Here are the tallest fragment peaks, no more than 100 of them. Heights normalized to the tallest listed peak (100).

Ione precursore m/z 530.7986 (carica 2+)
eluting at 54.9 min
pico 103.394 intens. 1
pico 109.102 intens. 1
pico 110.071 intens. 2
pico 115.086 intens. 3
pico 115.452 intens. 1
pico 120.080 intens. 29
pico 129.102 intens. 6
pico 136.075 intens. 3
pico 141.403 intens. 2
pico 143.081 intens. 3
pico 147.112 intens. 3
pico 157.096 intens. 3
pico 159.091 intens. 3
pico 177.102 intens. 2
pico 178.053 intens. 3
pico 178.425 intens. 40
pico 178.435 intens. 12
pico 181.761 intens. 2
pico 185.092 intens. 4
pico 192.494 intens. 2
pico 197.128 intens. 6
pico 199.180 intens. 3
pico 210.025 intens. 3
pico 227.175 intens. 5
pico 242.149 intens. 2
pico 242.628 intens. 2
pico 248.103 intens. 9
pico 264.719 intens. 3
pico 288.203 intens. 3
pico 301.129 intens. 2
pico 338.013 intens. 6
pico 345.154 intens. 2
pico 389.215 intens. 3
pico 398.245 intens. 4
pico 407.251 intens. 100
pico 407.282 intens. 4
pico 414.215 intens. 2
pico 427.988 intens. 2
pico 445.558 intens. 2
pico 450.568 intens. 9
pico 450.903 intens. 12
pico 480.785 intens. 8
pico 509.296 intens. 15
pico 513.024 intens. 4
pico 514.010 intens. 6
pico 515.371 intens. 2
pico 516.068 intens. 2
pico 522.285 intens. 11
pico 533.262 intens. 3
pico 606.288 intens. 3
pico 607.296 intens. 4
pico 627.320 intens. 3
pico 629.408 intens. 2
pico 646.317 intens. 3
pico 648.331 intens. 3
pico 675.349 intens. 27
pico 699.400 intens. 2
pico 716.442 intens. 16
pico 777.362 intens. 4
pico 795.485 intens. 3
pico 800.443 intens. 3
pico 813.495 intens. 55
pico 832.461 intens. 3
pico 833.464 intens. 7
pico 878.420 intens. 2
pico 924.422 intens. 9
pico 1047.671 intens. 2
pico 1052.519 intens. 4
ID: (carb)-GFPSVLRGGK
Conf.: fair
Neutral mass: 1059.583 Da
Labelled peaks:
147.112 y1
629.408 y6
716.442 y7
813.495 y8
407.251 y8²⁺
480.785 y9²⁺
248.103 b2
345.154 b3
800.443 b7
129.102 y1-H2O
795.485 y8-H2O
398.245 y8-H2O²⁺
522.285 parent-NH3²⁺
157.096 PS-CO internal
185.092 PS internal
120.080 imm F

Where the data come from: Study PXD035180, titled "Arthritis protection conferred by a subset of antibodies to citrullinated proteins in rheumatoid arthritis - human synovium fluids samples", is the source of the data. The sample under study is from Homo sapiens. The sample: material: synovial fluid, immunoprecipitated; clinical group: rheumatoid arthritis. Peptides were produced with trypsin as the protease. The instrument was Orbitrap Fusion Lumos, and the fragmentation method was HCD.